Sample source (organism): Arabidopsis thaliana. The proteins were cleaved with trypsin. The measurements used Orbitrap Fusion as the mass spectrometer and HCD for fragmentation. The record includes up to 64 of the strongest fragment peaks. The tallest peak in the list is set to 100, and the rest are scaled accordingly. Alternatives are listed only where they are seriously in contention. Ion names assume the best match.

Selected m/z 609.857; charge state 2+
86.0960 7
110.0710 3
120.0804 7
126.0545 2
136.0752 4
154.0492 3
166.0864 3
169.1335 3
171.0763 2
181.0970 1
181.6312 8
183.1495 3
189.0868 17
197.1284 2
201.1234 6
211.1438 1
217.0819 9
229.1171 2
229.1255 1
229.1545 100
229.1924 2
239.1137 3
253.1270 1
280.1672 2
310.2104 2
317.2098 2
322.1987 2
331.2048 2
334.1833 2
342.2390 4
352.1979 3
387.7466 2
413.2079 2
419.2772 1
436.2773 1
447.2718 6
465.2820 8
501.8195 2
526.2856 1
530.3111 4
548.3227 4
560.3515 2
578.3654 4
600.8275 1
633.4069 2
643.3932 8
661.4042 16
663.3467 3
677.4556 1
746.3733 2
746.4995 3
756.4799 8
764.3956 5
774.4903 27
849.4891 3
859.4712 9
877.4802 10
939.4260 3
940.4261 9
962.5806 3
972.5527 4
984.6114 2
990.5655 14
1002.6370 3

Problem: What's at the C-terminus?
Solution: Leucine or isoleucine, symbol L/I.

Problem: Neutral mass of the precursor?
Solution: 1217.699 Da, i.e. (m/z − 1.00728) × 2.

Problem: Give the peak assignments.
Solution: y2 229.1545, y3 342.2390, y9 1002.6370, y9^2+ 501.8195, b2 217.0819, b4 413.2079, b5 526.2856, b6 663.3467, b7 764.3956, b8 877.4802, b9 990.5655, y2-H2O 211.1438, b8-H2O 859.4712, b9-H2O 972.5527, a2 189.0868, a8 849.4891, internal PV-CO 169.1335, internal PV 197.1284, internal HT 239.1137, internal PVI 310.2104, internal IHT 352.1979, internal PVIH 447.2718, internal IHTL 465.2820, internal PVIHT 548.3227, internal PVIHTL 661.4042, Imm-L/I 86.0960, Imm-H 110.0710

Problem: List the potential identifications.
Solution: SEPVIHTLLPL
P(correct): 99%

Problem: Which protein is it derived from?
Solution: ATP synthase gamma chain 1, chloroplastic (ATPC1, Q01908), residues 232 to 242 (shared; other genes: 2).